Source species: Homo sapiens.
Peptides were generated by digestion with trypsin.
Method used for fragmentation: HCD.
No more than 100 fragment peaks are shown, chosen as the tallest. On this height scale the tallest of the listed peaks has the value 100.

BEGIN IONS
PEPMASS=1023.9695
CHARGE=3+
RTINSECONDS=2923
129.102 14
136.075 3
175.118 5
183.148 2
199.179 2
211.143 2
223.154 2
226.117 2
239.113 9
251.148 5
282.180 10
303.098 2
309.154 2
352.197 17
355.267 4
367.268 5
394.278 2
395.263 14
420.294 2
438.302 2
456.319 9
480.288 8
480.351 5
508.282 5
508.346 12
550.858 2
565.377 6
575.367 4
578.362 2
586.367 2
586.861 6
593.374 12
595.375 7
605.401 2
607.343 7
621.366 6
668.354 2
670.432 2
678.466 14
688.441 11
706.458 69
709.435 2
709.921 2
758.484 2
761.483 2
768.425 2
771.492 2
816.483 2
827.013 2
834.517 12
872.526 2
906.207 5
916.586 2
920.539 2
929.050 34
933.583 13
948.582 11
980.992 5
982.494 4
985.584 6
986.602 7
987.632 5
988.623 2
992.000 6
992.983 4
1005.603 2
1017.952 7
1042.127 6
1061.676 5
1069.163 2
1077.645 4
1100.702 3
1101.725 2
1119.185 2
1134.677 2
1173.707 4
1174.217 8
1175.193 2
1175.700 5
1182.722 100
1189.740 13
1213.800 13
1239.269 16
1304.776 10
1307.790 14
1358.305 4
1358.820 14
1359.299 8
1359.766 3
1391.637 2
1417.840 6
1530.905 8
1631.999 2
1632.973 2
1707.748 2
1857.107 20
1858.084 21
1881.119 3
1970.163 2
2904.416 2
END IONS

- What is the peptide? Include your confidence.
  LLKTHLPLALLPQTLLDQKVKVVYVAR 99%

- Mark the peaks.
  {"imm(Y)": 136.075, "y1": 175.118, "internal-LP-CO": 183.148, "a2": 199.179, "internal-LP": 211.143, "internal-HL-CO": 223.154, "internal-PQ": 226.117, "internal-TH": 239.113, "internal-HL": 251.148, "internal-PLA": 282.180, "internal-THL": 352.197, "b3": 355.267, "internal-LPLA": 395.263, "b4-H2O": 438.302, "b4": 456.319, "internal-LKTH": 480.288, "y4": 508.282, "internal-PLALL": 508.346, "b10²⁺": 550.858, "a5": 565.377, "b5-H2O": 575.367, "y10-NH3²⁺": 586.861, "b5": 593.374, "y10²⁺": 595.375, "internal-PLALLP": 605.401, "y5": 607.343, "internal-PQTLLD": 668.354, "a6": 678.466, "b6-H2O": 688.441, "b6": 706.458, "y12²⁺": 709.435, "b14-H2O²⁺": 761.483, "y14²⁺": 816.483, "b15²⁺": 827.013, "y7": 834.517, "b8": 916.586, "y16-NH3²⁺": 920.539, "y16²⁺": 929.050, "y8": 933.583, "y17²⁺": 985.584, "b9": 987.632, "precursor-H2O³⁺": 1017.952, "y18²⁺": 1042.127, "y9": 1061.676, "b19²⁺": 1069.163, "y19²⁺": 1077.645, "b10": 1100.702, "y21-H2O²⁺": 1173.707, "b21-NH3²⁺": 1174.217, "b21²⁺": 1182.722, "y10": 1189.740, "b11": 1213.800, "y22²⁺": 1239.269, "y11": 1304.776, "y23²⁺": 1307.790, "y24²⁺": 1358.305, "y12": 1417.840, "y13": 1530.905, "y14": 1631.999, "y16": 1857.107, "b17": 1881.119, "y17": 1970.163}

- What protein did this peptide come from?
  Sulfotransferase 1A1 (SULT1A1, P50225), residues 104 to 130 (not unique: other genes encoding it, 1).